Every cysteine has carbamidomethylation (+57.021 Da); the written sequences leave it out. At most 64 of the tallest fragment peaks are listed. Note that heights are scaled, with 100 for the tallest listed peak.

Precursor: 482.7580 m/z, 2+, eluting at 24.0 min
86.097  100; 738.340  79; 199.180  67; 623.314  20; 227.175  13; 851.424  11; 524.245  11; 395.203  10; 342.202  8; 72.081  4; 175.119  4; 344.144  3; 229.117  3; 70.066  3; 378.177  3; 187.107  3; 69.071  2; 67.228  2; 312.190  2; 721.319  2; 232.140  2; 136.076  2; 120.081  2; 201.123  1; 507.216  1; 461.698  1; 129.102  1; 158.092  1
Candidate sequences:
  IIDVEYGR: almost certain
Formula: C43H69N11O14
Monoisotopic mass: 963.5025 Da
Mass error: -1.1 ppm
Bonds covered: 7 of 7
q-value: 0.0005
Fragment ions: 72.081 = immonium V, 86.097 = immonium L/I, 136.076 = immonium Y, 158.092 = y1-NH3, 175.119 = y1, 199.180 = a2, 201.123 = int ID-CO, 227.175 = b2, 229.117 = int ID, 232.140 = y2, 342.202 = b3, 344.144 = int DVE, 378.177 = y3-NH3, 395.203 = y3, 507.216 = y4-NH3, 524.245 = y4, 623.314 = y5, 721.319 = y6-NH3, 738.340 = y6, 851.424 = y7

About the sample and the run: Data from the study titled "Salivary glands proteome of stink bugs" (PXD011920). Conditions of this sample: material: salivary glands (mature females); extract: soluble protein, trypsin digest. Digestion: trypsin. Spectra from Q Exactive Plus.